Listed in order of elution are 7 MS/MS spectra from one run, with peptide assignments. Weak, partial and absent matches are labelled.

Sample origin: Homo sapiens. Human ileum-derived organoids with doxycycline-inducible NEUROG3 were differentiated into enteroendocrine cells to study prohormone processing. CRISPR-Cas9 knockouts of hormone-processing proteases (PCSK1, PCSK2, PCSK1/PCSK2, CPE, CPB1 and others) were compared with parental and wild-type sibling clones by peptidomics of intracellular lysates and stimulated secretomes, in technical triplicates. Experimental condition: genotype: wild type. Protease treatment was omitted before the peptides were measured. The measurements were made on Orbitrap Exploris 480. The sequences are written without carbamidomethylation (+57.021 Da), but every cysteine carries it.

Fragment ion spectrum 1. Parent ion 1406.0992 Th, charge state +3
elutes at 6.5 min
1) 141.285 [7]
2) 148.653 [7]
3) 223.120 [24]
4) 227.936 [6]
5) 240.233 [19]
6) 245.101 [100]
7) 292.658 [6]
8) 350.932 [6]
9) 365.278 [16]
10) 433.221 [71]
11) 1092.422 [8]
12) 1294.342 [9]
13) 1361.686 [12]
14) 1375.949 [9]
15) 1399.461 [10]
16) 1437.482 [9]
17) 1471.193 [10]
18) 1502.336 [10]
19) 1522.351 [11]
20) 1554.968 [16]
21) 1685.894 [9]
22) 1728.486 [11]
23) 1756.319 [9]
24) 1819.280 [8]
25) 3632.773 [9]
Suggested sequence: unidentified
Measured neutral mass: 4215.276 Da

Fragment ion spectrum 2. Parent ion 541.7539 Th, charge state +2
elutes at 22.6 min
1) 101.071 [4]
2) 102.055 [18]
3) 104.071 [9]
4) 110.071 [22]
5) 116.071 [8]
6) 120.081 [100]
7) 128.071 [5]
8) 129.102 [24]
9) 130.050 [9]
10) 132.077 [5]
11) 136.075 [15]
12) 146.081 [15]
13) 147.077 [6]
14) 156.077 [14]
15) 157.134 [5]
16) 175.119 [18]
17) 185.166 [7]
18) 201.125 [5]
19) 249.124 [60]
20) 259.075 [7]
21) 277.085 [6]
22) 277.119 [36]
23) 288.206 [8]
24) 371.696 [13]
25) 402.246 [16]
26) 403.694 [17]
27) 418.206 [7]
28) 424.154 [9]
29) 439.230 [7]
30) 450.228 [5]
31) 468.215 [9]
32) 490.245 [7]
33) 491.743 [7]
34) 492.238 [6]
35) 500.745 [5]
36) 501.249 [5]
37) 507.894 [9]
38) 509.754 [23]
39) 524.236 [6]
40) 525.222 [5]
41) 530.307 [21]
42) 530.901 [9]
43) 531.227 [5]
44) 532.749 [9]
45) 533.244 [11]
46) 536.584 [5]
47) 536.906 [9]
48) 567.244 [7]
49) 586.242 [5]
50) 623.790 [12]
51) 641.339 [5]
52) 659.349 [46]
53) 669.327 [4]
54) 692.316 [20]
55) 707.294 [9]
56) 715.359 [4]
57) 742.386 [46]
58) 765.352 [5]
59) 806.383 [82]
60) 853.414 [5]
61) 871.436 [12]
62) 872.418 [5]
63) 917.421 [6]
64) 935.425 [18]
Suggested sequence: FEM(+15.99)EQNLR - secure, 99%
Modified residues: oxidation on M3
Precursor mass error: +6.5 ppm
Measured neutral mass: 1081.493 Da
Order not shown by the fragments: none
Peak labels:
120.081	imm F
806.383	y6
249.124	a2
659.349	y5
742.386	y6-CH4SO
277.119	b2
509.754	parent-CH4SO++
530.307	y4
935.425	y7
102.055	imm E
175.119	y1
403.694	y6++
402.246	y3
371.696	y6-CH4SO++
424.154	b3
532.749	parent-H2O++
468.215	y7++
288.206	y2
259.075	int. EM(+15.99)-H2O
917.421	y7-H2O
277.085	int. EM(+15.99)
641.339	y5-H2O
101.071	imm Q

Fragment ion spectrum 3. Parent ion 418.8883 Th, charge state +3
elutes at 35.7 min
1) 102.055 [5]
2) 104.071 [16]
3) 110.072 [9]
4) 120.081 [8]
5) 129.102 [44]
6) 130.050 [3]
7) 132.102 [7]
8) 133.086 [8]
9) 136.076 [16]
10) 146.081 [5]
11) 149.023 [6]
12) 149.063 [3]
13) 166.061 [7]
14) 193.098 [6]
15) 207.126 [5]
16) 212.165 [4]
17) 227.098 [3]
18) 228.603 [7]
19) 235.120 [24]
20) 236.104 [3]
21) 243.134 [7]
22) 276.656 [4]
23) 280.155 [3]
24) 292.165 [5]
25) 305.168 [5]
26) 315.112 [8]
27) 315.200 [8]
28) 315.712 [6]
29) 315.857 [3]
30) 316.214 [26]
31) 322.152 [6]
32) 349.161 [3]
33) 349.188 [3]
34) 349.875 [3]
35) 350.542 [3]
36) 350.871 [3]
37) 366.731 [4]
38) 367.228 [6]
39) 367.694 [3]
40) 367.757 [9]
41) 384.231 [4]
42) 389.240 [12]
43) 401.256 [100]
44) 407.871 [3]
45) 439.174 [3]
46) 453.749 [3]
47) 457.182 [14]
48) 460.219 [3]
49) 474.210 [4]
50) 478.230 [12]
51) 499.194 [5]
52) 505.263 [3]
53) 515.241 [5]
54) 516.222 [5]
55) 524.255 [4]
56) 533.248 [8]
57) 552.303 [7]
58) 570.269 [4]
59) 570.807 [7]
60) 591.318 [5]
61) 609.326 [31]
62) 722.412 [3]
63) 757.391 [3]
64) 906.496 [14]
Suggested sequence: NPHPSLGYKEI - secure, 99%
Modified residues: none
Precursor mass error: +2.1 ppm
Measured neutral mass: 1253.643 Da
Order not shown by the fragments: P2-H3, P4-S5, K9-E10
Peak labels:
609.326	y5
136.076	imm Y
906.496	y8
389.240	y3
478.230	int. GYKE
110.072	imm H
533.248	b5
243.134	y2-H2O
570.807	y10++
552.303	y4
132.102	y1
322.152	int. HPS
102.055	imm E
305.168	y5++
516.222	b5-NH3
591.318	y5-H2O
515.241	b5-H2O
276.656	y4++
722.412	y6
349.161	b3
453.749	y8++
349.188	int. GYK

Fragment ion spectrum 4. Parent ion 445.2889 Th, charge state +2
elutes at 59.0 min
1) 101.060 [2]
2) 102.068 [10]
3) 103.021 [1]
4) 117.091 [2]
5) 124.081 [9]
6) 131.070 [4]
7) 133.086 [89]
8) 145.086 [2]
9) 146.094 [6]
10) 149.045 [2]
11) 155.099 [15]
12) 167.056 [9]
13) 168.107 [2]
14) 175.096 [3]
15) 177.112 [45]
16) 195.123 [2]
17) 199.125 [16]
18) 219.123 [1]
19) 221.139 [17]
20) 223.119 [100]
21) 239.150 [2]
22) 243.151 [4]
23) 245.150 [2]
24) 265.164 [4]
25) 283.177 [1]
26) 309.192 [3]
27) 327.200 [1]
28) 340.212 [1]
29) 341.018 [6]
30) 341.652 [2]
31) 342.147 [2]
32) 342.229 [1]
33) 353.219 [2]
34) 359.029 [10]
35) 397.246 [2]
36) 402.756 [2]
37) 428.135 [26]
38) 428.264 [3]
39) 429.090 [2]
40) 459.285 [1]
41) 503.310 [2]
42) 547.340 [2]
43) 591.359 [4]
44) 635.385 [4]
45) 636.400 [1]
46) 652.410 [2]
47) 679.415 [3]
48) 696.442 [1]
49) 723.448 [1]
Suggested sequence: no peptide assigned
Measured neutral mass: 888.563 Da

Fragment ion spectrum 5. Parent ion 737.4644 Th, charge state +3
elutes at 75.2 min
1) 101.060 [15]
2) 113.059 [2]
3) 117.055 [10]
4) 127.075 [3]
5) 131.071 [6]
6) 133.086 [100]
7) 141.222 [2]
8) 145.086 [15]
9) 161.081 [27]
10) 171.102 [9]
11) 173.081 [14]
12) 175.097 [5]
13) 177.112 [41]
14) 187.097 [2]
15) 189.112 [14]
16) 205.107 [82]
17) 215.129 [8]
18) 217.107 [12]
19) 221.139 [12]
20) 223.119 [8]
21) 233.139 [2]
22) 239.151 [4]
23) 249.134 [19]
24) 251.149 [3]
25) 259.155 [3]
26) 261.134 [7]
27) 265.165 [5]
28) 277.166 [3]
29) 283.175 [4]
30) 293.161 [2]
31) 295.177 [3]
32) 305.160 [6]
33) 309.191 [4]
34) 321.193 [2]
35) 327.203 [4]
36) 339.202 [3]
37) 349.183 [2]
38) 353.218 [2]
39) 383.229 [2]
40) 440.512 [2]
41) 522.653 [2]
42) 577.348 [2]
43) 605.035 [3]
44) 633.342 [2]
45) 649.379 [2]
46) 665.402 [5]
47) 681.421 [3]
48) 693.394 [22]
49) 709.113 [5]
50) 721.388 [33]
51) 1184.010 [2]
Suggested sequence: unassigned
Measured neutral mass: 2209.371 Da

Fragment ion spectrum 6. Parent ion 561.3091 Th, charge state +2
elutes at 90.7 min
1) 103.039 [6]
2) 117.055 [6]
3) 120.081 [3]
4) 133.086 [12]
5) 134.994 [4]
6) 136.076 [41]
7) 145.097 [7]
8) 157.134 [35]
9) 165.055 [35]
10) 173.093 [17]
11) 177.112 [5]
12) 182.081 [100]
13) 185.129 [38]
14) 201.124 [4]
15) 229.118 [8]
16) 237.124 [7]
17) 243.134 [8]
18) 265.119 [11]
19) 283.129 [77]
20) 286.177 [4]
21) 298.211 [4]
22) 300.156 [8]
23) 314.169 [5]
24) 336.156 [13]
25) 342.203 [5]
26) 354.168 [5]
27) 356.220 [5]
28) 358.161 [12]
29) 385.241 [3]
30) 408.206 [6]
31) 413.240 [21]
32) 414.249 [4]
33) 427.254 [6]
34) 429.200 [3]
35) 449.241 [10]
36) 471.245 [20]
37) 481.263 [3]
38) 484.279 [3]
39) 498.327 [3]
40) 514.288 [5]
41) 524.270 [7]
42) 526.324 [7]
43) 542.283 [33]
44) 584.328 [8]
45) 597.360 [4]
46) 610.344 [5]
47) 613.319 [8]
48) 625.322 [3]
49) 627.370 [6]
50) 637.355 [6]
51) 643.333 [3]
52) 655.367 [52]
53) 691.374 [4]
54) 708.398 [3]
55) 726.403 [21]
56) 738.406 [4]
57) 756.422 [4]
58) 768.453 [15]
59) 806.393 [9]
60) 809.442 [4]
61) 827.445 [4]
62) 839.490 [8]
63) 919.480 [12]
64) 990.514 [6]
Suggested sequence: LALDIEIATY - uncertain, 50% or LALDLEIATY - uncertain, 50%
I/L variants: identical fragment masses.
Measured neutral mass: 1120.604 Da
Peak labels for the first candidate:
182.081	y1
283.129	y2
655.367	b6
136.076	imm Y
185.129	b2
157.134	a2
413.240	b4
471.245	int. LDIE
173.093	int. AT
768.453	b7
336.156	y3-H2O
919.480	y8-H2O
358.161	int. DIE
265.119	y2-H2O
449.241	y4-H2O
806.393	y7-H2O
243.134	int. IE
839.490	b8
300.156	int. ALD
229.118	int. LD
145.097	int. AT-CO
526.324	b5
637.355	b6-H2O
627.370	a6
427.254	int. IEIA
990.514	y9-H2O
342.203	int. LDI
356.220	int. IEI
354.168	y3
314.169	int. EIA
298.211	b3
691.374	y6-H2O
201.124	int. LD-CO
286.177	int. IAT
498.327	a5

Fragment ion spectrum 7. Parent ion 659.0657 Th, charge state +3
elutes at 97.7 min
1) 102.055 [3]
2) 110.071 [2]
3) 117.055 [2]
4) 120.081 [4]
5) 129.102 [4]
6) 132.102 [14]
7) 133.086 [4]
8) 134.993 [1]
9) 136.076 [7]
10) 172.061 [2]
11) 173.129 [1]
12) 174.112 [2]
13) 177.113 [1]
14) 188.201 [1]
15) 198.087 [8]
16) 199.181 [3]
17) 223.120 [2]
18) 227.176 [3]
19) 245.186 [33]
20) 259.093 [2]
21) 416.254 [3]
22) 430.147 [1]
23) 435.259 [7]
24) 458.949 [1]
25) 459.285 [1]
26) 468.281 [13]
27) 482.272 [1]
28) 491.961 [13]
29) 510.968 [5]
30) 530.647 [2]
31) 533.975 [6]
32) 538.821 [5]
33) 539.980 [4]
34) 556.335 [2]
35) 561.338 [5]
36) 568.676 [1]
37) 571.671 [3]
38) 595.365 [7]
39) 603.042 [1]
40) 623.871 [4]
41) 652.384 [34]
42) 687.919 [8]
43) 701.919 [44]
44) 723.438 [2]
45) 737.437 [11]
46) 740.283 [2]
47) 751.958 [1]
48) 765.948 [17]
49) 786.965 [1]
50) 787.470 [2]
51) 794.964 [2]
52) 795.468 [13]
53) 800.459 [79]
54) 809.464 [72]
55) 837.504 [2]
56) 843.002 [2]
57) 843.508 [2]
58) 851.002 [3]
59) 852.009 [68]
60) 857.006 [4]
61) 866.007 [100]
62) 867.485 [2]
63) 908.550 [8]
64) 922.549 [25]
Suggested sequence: GRRAGPVPTAIIGGVAGSILL - secure, 99%
Modified residues: none
Precursor mass error: +0.7 ppm
Measured neutral mass: 1974.175 Da
Order not shown by the fragments: G1-I11
Peak labels:
866.007	b19++
800.459	b18-H2O++
809.464	b18++
701.919	b15++
652.384	b14++
245.186	y2
922.549	b20++
765.948	b17++
132.102	y1
737.437	b16++
595.365	b12++
538.821	b11++
857.006	b19-H2O++
623.871	b13++
227.176	y2-H2O